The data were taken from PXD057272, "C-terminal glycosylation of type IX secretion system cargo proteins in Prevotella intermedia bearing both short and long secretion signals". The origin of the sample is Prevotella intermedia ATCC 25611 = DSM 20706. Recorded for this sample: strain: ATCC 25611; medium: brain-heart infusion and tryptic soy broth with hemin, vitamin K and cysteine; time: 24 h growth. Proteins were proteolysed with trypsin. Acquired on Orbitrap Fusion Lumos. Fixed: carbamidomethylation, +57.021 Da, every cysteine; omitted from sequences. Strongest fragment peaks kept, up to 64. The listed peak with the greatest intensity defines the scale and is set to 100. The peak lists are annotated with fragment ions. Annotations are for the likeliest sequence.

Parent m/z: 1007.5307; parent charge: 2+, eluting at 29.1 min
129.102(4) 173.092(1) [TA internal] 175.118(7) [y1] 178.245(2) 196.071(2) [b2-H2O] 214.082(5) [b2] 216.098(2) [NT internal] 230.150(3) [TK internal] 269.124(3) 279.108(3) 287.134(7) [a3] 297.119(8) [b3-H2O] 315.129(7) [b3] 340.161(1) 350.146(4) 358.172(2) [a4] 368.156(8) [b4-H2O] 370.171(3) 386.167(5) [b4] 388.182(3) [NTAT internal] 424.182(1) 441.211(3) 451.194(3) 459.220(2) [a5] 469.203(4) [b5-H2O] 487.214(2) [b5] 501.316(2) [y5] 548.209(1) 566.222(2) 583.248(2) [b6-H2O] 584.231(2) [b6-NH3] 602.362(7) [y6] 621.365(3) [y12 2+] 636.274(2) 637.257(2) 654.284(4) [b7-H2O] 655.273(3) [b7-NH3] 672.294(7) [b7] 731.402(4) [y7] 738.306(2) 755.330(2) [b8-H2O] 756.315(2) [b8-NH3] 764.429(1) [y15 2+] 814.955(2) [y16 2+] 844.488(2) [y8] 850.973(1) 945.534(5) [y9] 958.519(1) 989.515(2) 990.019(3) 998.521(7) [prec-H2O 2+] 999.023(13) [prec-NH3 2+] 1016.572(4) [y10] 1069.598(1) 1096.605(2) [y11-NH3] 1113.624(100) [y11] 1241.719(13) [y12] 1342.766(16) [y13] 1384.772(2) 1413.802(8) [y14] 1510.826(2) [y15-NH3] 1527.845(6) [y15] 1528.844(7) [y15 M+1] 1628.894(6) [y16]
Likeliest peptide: (ac)-GNTATNATKPATLETGAVVR
How sure: 0.70
Measured neutral mass: 2013.047 Da